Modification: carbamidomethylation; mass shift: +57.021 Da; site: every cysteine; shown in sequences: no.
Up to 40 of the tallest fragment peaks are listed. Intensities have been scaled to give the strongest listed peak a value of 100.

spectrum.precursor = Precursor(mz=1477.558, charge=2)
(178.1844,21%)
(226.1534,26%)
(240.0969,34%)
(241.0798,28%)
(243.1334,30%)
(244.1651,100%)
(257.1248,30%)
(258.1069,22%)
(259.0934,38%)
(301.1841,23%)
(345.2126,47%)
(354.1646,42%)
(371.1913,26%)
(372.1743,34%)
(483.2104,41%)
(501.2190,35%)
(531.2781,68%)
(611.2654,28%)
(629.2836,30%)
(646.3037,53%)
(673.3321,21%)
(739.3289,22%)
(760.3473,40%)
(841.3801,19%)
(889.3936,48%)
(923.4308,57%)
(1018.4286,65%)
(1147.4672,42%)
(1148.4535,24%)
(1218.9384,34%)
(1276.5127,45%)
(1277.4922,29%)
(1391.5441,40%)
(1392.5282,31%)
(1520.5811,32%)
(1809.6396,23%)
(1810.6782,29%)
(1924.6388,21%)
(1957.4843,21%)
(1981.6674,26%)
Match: EELEQQTDGDCEEDEEEENDGETPK (confidence 99%)
Modifications: only the fixed ones
Calculated monoisotopic mass: 2953.1051 Da
Cleavages seen: 16 of 24
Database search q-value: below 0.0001
Species: Homo sapiens
Precursor neutral mass: 2953.101 Da
Order not fixed by the main ion series: Q6-D10, C11-E12, G21-E22, P24-K25
Labelled peaks:
(178.1844,21%) [unknown]
(226.1534,26%) [y2-H2O]
(240.0969,34%) [internal EQ-H2O]
(241.0798,28%) [b2-H2O]
(243.1334,30%) [internal EL]
(244.1651,100%) [y2]
(257.1248,30%) [internal QQ]
(258.1069,22%) [internal EQ]
(259.0934,38%) [b2]
(301.1841,23%) [unknown]
(345.2126,47%) [y3]
(354.1646,42%) [b3-H2O]
(371.1913,26%) [internal LEQ]
(372.1743,34%) [b3]
(483.2104,41%) [b4-H2O]
(501.2190,35%) [b4]
(531.2781,68%) [y5]
(611.2654,28%) [b5-H2O]
(629.2836,30%) [b5]
(646.3037,53%) [y6]
(673.3321,21%) [unknown]
(739.3289,22%) [b6-H2O]
(760.3473,40%) [y7]
(841.3801,19%) [unknown]
(889.3936,48%) [y8]
(923.4308,57%) [unknown]
(1018.4286,65%) [y9]
(1147.4672,42%) [y10]
(1148.4535,24%) [unknown]
(1218.9384,34%) [y21-NH3++]
(1276.5127,45%) [y11]
(1277.4922,29%) [unknown]
(1391.5441,40%) [y12]
(1392.5282,31%) [unknown]
(1520.5811,32%) [y13]
(1809.6396,23%) [y15]
(1810.6782,29%) [unknown]
(1924.6388,21%) [unknown]
(1957.4843,21%) [unknown]
(1981.6674,26%) [unknown]

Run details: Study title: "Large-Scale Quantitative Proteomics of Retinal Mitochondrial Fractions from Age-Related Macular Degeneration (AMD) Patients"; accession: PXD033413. Source species: Homo sapiens. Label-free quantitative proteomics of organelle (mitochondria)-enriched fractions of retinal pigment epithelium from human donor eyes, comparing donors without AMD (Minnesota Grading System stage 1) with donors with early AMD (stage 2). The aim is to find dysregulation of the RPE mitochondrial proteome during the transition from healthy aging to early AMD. The sample: material: retinal pigment epithelium, organelle-enriched fraction; clinical group: early AMD (Minnesota Grading System stage 2). Enzyme used for proteolysis: trypsin. The instrument used was Orbitrap Fusion Lumos.